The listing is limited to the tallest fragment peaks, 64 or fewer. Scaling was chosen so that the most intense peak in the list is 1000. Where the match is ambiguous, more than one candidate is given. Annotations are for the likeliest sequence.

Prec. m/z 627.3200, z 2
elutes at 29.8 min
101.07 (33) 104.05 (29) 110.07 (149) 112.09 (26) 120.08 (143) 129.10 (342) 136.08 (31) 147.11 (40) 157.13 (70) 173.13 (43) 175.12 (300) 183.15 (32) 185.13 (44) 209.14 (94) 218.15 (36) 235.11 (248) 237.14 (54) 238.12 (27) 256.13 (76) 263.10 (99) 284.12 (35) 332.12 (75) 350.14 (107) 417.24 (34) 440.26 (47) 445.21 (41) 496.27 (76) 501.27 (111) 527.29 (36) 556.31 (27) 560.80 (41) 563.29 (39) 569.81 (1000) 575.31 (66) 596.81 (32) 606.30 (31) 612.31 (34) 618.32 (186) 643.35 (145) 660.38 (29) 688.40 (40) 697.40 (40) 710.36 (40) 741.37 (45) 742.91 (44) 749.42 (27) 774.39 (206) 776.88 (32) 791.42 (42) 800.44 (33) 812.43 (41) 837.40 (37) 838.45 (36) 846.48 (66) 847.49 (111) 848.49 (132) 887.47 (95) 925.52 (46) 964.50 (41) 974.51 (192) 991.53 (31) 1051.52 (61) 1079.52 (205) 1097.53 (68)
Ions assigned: 569.81 y9 2+; 175.12 y1; 235.11 a2; 774.39 y6-NH3; 1079.52 b9; 974.51 y8-NH3; 618.32 prec-H2O 2+; 643.35 y5-NH3; 120.08 imm F; 350.14 b3; 263.10 b2; 887.47 y7-NH3; 496.27 y8 2+; 332.12 b3-H2O; 1051.52 a9; 791.42 y6; 445.21 b4-H2O; 560.80 y9-H2O 2+; 837.40 b7; 417.24 y3; 991.53 y8; 104.05 imm M; 660.38 y5; 112.09 imm R-NH3
Top hit: DFSLMSRIER
ID confidence: very high, 99%
Not ruled out: none
Modified residues: none
Elemental formula: C53H88N16O17S
Theoretical neutral mass: 1252.6234 Da
Mass error: +1.6 ppm
Share of listed intensity explained: 59%
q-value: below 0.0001
Protein match: RNA helicase (Amuc_0452, B2UNH8)
Taxon: Akkermansia muciniphila
Precursor neutral mass: 1252.625 Da
Probably mixed in: KM(ox)FEDNKLLGNFKLDGISPAPR (4+, m/z 627.33): 440.26 y4; 527.29 y5; 697.40 y7; 812.43 y8

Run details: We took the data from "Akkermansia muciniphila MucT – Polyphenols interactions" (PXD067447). The sample was sourced from Akkermansia muciniphila ATCC BAA-835. Conditions of this sample: strain: MucT (ATCC BAA-835); material: cells; medium: basal medium; treatment: vehicle control; time: 12 h. Digestion of the proteins employed trypsin. The instrument in this experiment was Orbitrap Exploris 480; ions were fragmented by HCD.